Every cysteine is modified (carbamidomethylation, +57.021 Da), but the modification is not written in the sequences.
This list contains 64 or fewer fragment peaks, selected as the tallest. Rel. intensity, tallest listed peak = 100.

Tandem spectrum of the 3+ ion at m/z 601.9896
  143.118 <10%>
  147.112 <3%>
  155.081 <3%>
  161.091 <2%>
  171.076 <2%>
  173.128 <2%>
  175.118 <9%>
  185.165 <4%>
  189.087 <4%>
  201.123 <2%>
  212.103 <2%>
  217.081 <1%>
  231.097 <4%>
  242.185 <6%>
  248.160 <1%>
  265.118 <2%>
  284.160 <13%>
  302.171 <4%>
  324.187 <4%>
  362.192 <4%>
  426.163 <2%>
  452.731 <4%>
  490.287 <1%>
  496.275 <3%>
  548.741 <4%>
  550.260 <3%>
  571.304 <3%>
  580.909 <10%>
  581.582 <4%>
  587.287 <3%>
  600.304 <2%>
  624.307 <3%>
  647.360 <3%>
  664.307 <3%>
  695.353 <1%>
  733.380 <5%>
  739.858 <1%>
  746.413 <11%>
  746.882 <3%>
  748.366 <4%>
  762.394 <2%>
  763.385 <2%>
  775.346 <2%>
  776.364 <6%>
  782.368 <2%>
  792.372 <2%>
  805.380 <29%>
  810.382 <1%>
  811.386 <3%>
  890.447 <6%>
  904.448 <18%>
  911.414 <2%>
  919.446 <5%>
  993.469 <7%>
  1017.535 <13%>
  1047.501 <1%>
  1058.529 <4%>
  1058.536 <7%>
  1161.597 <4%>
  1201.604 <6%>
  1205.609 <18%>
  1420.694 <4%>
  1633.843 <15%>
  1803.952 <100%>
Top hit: AVK(+14.02)ATFNPAQDK(+14.02)CGIR - very low
Observed mass: 1802.947 Da
Marked peaks:
  143.118 <10%> a2+
  147.112 <3%> unknown
  155.081 <3%> unknown
  161.091 <2%> unknown
  171.076 <2%> unknown
  173.128 <2%> unknown
  175.118 <9%> y1+
  185.165 <4%> unknown
  189.087 <4%> unknown
  201.123 <2%> unknown
  212.103 <2%> unknown
  217.081 <1%> unknown
  231.097 <4%> unknown
  242.185 <6%> unknown
  248.160 <1%> unknown
  265.118 <2%> unknown
  284.160 <13%> unknown
  302.171 <4%> unknown
  324.187 <4%> y5++
  362.192 <4%> unknown
  426.163 <2%> unknown
  452.731 <4%> unknown
  490.287 <1%> unknown
  496.275 <3%> unknown
  548.741 <4%> unknown
  550.260 <3%> unknown
  571.304 <3%> unknown
  580.909 <10%> unknown
  581.582 <4%> unknown
  587.287 <3%> unknown
  600.304 <2%> unknown
  624.307 <3%> unknown
  647.360 <3%> y5+
  664.307 <3%> unknown
  695.353 <1%> unknown
  733.380 <5%> unknown
  739.858 <1%> unknown
  746.413 <11%> b7+
  746.882 <3%> unknown
  748.366 <4%> unknown
  762.394 <2%> y6+
  763.385 <2%> unknown
  775.346 <2%> unknown
  776.364 <6%> unknown
  782.368 <2%> unknown
  792.372 <2%> unknown
  805.380 <29%> unknown
  810.382 <1%> unknown
  811.386 <3%> unknown
  890.447 <6%> y7+
  904.448 <18%> unknown
  911.414 <2%> unknown
  919.446 <5%> unknown
  993.469 <7%> unknown
  1017.535 <13%> unknown
  1047.501 <1%> unknown
  1058.529 <4%> unknown
  1058.536 <7%> y9+
  1161.597 <4%> unknown
  1201.604 <6%> unknown
  1205.609 <18%> unknown
  1420.694 <4%> y12+
  1633.843 <15%> y14+
  1803.952 <100%> precursor+

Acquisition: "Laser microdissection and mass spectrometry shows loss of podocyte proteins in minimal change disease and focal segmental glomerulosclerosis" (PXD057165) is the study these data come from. Organism of origin: Homo sapiens. Digestion protease: trypsin. Tandem mass spectra were obtained on Q Exactive.